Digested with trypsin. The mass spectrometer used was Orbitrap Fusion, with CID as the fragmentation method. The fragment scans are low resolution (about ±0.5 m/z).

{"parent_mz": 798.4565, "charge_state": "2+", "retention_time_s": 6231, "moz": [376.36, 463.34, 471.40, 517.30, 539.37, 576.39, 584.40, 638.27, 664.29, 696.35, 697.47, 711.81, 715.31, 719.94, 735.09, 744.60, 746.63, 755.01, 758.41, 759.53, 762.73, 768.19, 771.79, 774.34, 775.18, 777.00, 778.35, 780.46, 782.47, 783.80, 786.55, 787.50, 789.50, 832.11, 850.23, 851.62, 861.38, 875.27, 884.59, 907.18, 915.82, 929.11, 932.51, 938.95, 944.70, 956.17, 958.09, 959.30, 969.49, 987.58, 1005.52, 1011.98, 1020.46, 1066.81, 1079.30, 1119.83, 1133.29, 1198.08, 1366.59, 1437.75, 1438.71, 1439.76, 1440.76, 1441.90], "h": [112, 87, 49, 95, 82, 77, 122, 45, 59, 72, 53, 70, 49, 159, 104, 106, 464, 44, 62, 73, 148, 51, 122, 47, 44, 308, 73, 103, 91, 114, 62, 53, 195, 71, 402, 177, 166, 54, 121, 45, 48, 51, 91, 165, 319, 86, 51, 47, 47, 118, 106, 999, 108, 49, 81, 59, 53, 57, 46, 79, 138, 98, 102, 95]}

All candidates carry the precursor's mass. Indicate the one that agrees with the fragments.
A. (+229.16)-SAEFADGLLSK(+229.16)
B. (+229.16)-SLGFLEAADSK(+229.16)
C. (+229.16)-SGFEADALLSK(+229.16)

Result: A, (+229.16)-SAEFADGLLSK(+229.16). The matched b and y ions number 14 for A, 4 for B and 7 for C.

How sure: 99%
Explained peaks:
y1: 376.36
y2: 463.34
b3: 517.30
y3: 576.39
b4: 664.29
b5: 735.09
y5: 746.63
parent-H2O^2: 789.50
b6: 850.23
y6: 861.38
b7: 907.18
y7: 932.51
b8: 1020.46
y8: 1079.30